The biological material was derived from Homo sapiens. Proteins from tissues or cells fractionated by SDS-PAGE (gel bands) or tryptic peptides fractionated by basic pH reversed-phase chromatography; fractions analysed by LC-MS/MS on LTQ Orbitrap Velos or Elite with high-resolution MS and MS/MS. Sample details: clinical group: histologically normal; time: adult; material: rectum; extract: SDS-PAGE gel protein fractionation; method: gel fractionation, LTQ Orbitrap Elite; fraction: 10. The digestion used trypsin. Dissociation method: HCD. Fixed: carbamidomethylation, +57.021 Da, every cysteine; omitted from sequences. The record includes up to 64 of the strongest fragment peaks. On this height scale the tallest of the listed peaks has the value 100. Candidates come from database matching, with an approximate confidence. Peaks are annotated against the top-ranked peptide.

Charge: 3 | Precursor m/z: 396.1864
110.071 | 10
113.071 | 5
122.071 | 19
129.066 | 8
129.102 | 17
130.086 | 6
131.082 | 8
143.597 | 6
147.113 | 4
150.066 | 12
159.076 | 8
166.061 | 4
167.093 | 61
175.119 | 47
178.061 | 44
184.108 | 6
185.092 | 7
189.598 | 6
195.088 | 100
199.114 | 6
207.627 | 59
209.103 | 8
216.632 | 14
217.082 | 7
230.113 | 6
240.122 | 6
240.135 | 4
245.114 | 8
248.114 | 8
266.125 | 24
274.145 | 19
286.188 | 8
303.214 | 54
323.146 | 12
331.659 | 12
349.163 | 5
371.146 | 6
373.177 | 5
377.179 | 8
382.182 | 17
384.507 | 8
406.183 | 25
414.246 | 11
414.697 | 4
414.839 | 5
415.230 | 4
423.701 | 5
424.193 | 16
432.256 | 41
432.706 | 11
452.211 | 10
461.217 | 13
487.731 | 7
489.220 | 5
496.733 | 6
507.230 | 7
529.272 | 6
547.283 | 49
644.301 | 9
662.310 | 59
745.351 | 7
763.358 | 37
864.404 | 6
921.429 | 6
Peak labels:
195.09,b2
167.09,a2
207.63,y3-H2O++
662.31,y5
303.21,y2
547.28,y4
175.12,y1
432.26,y3
763.36,y6
406.18,b5-H2O
266.13,b3
274.15,y4++
382.18,y6++
424.19,b5
216.63,y3++
461.22,y8++
331.66,y5++
323.15,b4
414.25,y3-H2O
432.71,y7++
110.07,imm. H
452.21,y8-H2O++
644.30,y5-H2O
159.08,internal-GT
129.07,internal-AG
286.19,y2-NH3
131.08,internal-GT-CO
377.18,y10+++
209.10,internal-HA
248.11,b3-H2O
507.23,b6-H2O
745.35,y6-H2O
217.08,internal-TD
487.73,y9-H2O++
529.27,y4-H2O
143.60,y2-NH3++
921.43,y8
864.40,y7
230.11,internal-AGT
496.73,y9++
373.18,y6-H2O++
423.70,y7-H2O++
415.23,y3-NH3
Top hit: GHAGTTDN[Deamidated]EKR, near certain
Mods: deamidation on N8 | Theoretical neutral mass: 1185.5374 Da | Matched intensity: 82% | Protein match: Myosin light chain kinase, smooth muscle (MYLK, Q15746) | Position in protein: 1080-1090 | Protein's organism: Homo sapiens | Precursor neutral mass: 1185.537 Da